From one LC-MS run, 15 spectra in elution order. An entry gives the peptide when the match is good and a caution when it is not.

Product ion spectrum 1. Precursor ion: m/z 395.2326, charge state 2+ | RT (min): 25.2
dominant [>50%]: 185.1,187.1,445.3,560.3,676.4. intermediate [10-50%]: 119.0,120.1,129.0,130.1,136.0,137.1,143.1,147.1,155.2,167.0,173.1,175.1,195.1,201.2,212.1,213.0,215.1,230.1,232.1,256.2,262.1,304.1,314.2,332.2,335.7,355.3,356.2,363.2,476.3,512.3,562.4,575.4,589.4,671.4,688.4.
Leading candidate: LSSFVTK[Label:13C(6)15N(2)] [99%]
Marked peaks:
120.1 → Imm-F
137.1 → y1-H2O
155.2 → y1
173.1 → a2
201.2 → b2
256.2 → y2
355.3 → y3
589.4 → y5
676.4 → y6

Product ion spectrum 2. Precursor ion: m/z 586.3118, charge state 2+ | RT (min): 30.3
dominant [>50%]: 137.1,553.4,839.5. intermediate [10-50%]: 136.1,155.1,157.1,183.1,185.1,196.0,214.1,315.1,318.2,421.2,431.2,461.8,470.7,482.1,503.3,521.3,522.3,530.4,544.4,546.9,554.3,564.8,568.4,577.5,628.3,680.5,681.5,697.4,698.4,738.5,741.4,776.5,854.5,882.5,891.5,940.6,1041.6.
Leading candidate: unassigned

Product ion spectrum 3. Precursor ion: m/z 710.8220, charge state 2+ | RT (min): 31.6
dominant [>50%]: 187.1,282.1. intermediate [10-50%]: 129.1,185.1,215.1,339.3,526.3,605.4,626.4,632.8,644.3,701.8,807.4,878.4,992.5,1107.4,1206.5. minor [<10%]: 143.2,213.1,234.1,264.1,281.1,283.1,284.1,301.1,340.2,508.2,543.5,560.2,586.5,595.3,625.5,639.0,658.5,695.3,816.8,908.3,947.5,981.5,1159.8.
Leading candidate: TLVDNAYSC[Carbamidomethyl]DPR[Label:13C(6)15N(4)] [99%]
Marked peaks:
185.1 → y1
187.1 → a2
215.1 → b2
264.1 → y2-H2O
282.1 → y2
526.3 → b5-NH3
644.3 → y5
701.8 → parent-H2O++
807.4 → y6
878.4 → y7
992.5 → y8
1107.4 → y9
1206.5 → y10

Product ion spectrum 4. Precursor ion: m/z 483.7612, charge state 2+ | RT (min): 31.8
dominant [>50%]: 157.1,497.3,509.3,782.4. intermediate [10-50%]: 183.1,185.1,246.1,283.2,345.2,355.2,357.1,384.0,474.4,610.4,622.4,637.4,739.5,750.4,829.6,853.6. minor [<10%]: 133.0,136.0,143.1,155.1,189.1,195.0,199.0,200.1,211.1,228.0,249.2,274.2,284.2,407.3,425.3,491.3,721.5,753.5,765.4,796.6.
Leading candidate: AIC[Carbamidomethyl]IPEGAK[Label:13C(6)15N(2)] [99%]
Marked peaks:
155.1 → y1
157.1 → a2
185.1 → b2
283.2 → y3
345.2 → b3
491.3 → y5-H2O
509.3 → y5
622.4 → y6
765.4 → y7-NH3
782.4 → y7

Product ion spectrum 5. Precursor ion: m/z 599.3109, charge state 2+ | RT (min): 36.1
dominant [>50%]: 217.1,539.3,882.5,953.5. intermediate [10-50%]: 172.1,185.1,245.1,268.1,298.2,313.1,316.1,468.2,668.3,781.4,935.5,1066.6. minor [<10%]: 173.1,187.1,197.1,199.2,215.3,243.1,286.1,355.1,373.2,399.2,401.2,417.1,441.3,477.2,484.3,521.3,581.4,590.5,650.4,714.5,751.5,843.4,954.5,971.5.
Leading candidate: MLATLEPEQR[Label:13C(6)15N(4)] [99%]
Marked peaks:
185.1 → y1
217.1 → a2
245.1 → b2
298.2 → b3-H2O
313.1 → y2
316.1 → b3
399.2 → b4-H2O
417.1 → b4
468.2 → y8-H2O++
477.2 → y8++
521.3 → y4-H2O
539.3 → y4
650.4 → y5-H2O
668.3 → y5
781.4 → y6
882.5 → y7
935.5 → y8-H2O
953.5 → y8
954.5 → y8 isotope
1066.6 → y9

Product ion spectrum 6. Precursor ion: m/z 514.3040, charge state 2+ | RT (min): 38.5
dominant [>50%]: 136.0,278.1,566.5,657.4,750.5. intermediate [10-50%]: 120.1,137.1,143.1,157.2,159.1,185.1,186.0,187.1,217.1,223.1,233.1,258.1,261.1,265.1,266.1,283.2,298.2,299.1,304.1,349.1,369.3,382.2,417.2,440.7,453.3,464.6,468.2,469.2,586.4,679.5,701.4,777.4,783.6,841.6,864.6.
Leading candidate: YNALLAVQK[Label:13C(6)15N(2)] [99%]
Marked peaks:
261.1 → b2-NH3
265.1 → y2-H2O
278.1 → b2
283.2 → y2
349.1 → b3
382.2 → y3
453.3 → y4
566.5 → y5
679.5 → y6
750.5 → y7
864.6 → y8

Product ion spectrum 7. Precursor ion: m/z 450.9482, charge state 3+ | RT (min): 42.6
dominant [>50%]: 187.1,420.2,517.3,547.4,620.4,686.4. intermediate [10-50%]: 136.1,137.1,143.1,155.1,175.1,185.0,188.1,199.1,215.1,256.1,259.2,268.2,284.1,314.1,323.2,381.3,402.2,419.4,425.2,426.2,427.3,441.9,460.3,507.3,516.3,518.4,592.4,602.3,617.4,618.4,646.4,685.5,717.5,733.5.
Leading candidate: GK[Label:13C(6)15N(2)]LEAIITPPPAK[Label:13C(6)15N(2)] [99%]
Marked peaks:
137.1 → y1-H2O
155.1 → y1
259.2 → y5++
323.2 → y3
402.2 → y4-H2O
420.2 → y4
507.3 → b5
517.3 → y5
518.4 → y5 isotope
602.3 → b6-H2O
618.4 → y6
620.4 → b6
733.5 → b7

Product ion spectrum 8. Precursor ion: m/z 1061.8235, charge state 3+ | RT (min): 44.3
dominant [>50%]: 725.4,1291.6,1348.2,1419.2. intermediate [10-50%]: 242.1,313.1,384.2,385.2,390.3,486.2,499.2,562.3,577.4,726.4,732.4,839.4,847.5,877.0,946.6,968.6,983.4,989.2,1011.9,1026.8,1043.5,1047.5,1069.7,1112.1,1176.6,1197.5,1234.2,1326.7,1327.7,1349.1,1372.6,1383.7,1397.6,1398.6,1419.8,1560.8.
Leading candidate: LQAALDDEEAGGRPAM[Carbamidomethyl]EPGNGSLDLGGDSAGR [25%]; else LQAALDDEEAGGRPAME[Carbamidomethyl]PGNGSLDLGGDSAGR [5%]
The fragments leave the site open.
Marked peaks (first sequence):
242.1 → b2
313.1 → b3
384.2 → b4
390.3 → y4
562.3 → y6
732.4 → y8
839.4 → b8-NH3
847.5 → y9
968.6 → b9-NH3
983.4 → b19++
1047.5 → y11
1326.7 → b13
1327.7 → b13 isotope
1372.6 → y15
1397.6 → b28++

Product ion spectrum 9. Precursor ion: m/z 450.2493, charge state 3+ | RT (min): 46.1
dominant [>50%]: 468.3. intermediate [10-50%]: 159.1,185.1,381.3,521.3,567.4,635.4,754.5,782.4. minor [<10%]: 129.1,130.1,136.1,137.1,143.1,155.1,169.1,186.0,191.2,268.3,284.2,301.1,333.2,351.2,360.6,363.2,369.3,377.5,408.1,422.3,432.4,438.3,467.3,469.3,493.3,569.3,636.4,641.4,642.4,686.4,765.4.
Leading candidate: NVHGINFVSPVR[Label:13C(6)15N(4)] [99%]
Marked peaks:
185.1 → y1
191.2 → y3++
284.2 → y2
333.2 → b3-H2O
351.2 → b3
363.2 → y3-H2O
381.3 → y3
408.1 → b4
468.3 → y4
469.3 → y4 isotope
493.3 → a5
521.3 → b5
567.4 → y5
635.4 → b6
636.4 → b6 isotope
782.4 → b7

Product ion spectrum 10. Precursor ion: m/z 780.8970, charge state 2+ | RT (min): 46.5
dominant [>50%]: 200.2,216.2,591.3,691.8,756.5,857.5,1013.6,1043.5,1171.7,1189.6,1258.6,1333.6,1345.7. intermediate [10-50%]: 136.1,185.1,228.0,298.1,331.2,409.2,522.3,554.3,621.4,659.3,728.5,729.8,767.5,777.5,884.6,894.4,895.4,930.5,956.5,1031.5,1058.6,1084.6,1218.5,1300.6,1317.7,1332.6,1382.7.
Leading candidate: LFSGLSVSSEGPSQR[Label:13C(6)15N(4)] [90%]
Marked peaks:
185.1 → y1
331.2 → b3-NH3
522.3 → y10++
554.3 → y5
857.5 → y8
956.5 → y9
1043.5 → y10
1300.6 → y13

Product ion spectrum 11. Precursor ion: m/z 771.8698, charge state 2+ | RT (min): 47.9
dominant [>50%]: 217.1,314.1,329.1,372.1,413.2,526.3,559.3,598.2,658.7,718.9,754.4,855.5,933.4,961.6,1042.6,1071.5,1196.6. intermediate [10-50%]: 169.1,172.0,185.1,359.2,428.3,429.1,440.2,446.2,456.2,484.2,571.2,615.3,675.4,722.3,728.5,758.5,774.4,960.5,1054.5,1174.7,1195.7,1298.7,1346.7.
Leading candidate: MINLSEPDTIDER[Label:13C(6)15N(4)] [99%]
Marked peaks:
185.1 → y1
217.1 → a2
314.1 → y2
359.2 → b3
428.3 → y7++
429.1 → y3
559.3 → b5
758.5 → y6
855.5 → y7
1071.5 → y9
1298.7 → y11

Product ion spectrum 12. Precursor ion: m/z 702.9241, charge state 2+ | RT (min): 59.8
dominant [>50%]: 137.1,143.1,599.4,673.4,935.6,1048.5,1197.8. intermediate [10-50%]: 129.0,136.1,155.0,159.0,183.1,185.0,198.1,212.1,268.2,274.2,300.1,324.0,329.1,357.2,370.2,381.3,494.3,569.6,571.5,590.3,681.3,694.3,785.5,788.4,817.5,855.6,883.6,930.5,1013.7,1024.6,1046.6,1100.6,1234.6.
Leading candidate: K[Label:13C(6)15N(2)]APSDLYQIILK[Label:13C(6)15N(2)] [99%]
Marked peaks:
136.1 → Imm-Y
137.1 → y1-H2O
155.0 → y1
268.2 → y2
381.3 → y3
494.3 → y4
569.6 → b10++
590.3 → y10-H2O++
599.4 → y10++
694.3 → parent-H2O++
785.5 → y6
1013.7 → y8
1024.6 → b9
1100.6 → y9
1197.8 → y10

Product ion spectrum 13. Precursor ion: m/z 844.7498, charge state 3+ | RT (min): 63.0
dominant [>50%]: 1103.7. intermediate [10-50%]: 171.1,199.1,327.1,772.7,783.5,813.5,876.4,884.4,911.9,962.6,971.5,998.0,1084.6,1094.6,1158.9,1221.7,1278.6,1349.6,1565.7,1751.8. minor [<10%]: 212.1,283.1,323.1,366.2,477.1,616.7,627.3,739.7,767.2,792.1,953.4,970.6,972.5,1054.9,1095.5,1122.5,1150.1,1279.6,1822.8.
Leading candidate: VVQPNATAWSEAGHISAWQQWR[Label:13C(6)15N(4)] [99%]
Marked peaks:
171.1 → a2
199.1 → b2
327.1 → b3
627.3 → y4
739.7 → y12++
783.5 → y13++
813.5 → y5
876.4 → y14++
884.4 → y6
911.9 → y15++
962.6 → y16++
971.5 → y7
972.5 → y7 isotope
998.0 → y17++
1054.9 → y18++
1084.6 → y8
1094.6 → y19-H2O++
1103.7 → y19++
1221.7 → y9
1278.6 → y10
1279.6 → y10 isotope
1349.6 → y11
1565.7 → y13
1751.8 → y14
1822.8 → y15

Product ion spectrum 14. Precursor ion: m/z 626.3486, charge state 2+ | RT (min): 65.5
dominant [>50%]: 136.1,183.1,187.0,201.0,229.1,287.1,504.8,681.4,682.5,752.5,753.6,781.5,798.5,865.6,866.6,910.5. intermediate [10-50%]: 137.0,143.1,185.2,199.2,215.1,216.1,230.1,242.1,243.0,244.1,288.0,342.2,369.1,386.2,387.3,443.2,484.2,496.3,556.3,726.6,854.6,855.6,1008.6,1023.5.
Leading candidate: DLLEVADVLEK[Label:13C(6)15N(2)] [99%]
Marked peaks:
201.0 → a2
229.1 → b2
342.2 → b3
496.3 → y4
682.5 → y6
781.5 → y7
855.6 → b8
910.5 → y8
1023.5 → y9

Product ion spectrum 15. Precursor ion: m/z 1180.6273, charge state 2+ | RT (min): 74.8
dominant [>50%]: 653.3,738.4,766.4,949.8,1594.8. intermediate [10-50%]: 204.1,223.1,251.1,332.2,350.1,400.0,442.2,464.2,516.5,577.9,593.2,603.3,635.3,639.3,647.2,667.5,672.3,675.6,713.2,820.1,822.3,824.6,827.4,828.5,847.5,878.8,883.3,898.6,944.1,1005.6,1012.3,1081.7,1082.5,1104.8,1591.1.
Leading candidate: HLVMGDIPAAVNAFQEAASLLGK[Label:13C(6)15N(2)] [90%]
Marked peaks:
223.1 → a2
251.1 → b2
332.2 → b3-H2O
350.1 → b3
464.2 → b4-NH3
635.3 → b6-H2O
653.3 → b6
667.5 → y7
738.4 → a7
766.4 → b7
847.5 → b16++
883.3 → b17++
1005.6 → b10
1104.8 → b11
1594.8 → y16

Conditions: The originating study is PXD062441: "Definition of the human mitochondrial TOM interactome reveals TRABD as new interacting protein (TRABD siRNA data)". The biological material was derived from Homo sapiens. SILAC-labelled HEK293 Flp-In T-REx cells, siRNA knockdown for 72 h, equal lysate amounts mixed, urea lysis, reduction/alkylation, tryptic in-solution digestion; Vanquish Neo UHPLC coupled to Orbitrap Ascend Tribrid. Sample conditions: strain: HEK293 Flp-In T-REx; material: whole cell lysate; medium: SILAC DMEM high glucose with 10% dialyzed FBS; time: 72 h after siRNA transfection; silac mix: TRABD siRNA versus non-targeting siRNA. Proteolytic enzyme: trypsin. The mass spectrometer used was Orbitrap Ascend, with HCD as the fragmentation method. Fragment tolerance: 0.5 m/z.